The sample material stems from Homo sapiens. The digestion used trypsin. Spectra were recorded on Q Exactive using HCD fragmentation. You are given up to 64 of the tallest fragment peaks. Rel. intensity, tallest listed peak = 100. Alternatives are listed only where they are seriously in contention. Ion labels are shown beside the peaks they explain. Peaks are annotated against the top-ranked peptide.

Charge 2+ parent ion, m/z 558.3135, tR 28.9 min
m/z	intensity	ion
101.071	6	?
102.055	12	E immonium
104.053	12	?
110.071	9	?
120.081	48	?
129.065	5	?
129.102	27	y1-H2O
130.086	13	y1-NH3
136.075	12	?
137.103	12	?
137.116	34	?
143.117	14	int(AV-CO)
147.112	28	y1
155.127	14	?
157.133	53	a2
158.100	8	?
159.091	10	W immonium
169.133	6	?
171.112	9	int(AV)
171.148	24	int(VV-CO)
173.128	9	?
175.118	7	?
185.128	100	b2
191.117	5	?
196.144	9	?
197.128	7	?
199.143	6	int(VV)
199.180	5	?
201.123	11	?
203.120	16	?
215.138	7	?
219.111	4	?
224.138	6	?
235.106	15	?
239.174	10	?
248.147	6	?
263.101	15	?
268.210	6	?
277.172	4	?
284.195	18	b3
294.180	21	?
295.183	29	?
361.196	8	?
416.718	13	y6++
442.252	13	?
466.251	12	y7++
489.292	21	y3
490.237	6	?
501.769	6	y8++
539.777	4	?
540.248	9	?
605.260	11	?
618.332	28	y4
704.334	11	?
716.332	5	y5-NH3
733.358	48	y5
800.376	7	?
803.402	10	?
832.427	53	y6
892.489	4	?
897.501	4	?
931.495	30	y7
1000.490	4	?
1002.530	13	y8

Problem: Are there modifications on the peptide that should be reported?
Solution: No, there is none to report.

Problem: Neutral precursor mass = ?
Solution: The calculation (m/z − 1.00728) × 2 returns 1114.612 Da.

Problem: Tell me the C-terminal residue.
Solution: Lysine, i.e. K.

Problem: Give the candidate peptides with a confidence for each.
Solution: {"LAVVDEWRK": "confident"}

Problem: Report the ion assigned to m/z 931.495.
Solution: The annotation at m/z 931.495 is y7, which stands for the last 7 residues (VVDEWRK), charge 1+.

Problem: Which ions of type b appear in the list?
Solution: b2 and b3.

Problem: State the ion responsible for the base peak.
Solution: m/z 185.128 is labelled b2, which refers to the first 2 residues (LA), charge 1+.

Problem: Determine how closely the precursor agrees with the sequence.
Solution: Calc. m/z 558.3140, error -0.9 ppm.